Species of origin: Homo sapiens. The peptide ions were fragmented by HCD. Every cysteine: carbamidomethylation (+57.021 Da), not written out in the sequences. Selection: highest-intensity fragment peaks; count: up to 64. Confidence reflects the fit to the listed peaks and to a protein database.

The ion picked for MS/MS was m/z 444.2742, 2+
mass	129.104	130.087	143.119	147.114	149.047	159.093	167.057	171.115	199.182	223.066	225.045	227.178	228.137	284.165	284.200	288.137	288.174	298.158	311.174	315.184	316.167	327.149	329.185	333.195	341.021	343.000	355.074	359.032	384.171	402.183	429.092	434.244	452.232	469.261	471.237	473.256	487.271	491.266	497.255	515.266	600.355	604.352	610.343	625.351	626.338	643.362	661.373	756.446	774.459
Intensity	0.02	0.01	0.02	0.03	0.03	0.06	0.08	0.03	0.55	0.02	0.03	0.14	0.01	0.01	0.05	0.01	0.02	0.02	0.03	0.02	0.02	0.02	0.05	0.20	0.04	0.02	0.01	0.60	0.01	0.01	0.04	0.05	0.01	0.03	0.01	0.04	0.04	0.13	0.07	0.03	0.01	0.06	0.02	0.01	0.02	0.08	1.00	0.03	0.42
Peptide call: LIGLGTWK (prob. 50%) / ILGLGTWK (prob. 50%)
The I/L forms fit the peaks equally well.
Interpreted peaks (first sequence): 129.104 y1-H2O, 130.087 y1-NH3, 143.119 int. IG-CO, 147.114 y1, 159.093 immonium W, 171.115 int. IG, 199.182 a2, 227.178 b2, 228.137 int. GLG, 284.200 b3, 288.137 int. TW, 315.184 y2-H2O, 316.167 y2-NH3, 329.185 int. GLGT, 333.195 y2, 434.244 y3, 473.256 y4-H2O, 491.266 y4, 604.352 y5, 643.362 y6-H2O, 661.373 y6, 756.446 y7-H2O, 774.459 y7